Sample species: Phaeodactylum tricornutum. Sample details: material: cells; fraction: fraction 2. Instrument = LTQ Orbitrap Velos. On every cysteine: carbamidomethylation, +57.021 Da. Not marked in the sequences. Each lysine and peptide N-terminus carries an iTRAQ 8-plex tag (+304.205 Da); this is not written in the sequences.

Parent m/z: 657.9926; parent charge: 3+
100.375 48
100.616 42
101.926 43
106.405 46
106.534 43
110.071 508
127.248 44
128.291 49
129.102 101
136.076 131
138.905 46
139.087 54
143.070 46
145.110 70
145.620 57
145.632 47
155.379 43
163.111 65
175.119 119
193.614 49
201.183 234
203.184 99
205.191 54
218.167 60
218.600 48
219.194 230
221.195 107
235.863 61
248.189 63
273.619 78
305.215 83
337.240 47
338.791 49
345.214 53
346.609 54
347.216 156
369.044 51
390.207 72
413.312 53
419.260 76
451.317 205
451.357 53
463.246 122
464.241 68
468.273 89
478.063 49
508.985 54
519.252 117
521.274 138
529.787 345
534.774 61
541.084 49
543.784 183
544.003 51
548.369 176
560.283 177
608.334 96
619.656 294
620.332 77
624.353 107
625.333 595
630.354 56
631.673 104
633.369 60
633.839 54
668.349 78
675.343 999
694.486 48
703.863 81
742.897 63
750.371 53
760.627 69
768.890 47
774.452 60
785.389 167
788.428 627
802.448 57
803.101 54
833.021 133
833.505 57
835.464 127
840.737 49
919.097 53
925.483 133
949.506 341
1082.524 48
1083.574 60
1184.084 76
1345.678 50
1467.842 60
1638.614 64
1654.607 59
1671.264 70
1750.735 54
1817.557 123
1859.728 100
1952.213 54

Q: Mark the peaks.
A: 175.119 y1 +R; 390.207 y3 +QS; 519.252 y4 +E; 675.343 y6 +GV; 788.428 y7 +L; 925.483 y8 +H; 463.246 y8++; 468.273 b1 +Y; 668.349 y12-H3PO4++; 703.863 y13-H3PO4++; 608.334 b3-H3PO4; 835.464 b5-H3PO4; 949.506 b6-H3PO4; 543.784 b7-H3PO4++; 742.897 b11-H3PO4++; 625.333 parent-H3PO4+++; 110.071 imm H; 136.076 imm Y; 305.215 tag ion

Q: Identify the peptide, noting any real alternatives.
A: YAS[Phospho]INNHLGVEQSR
Conf.: 0.99
Not ruled out: none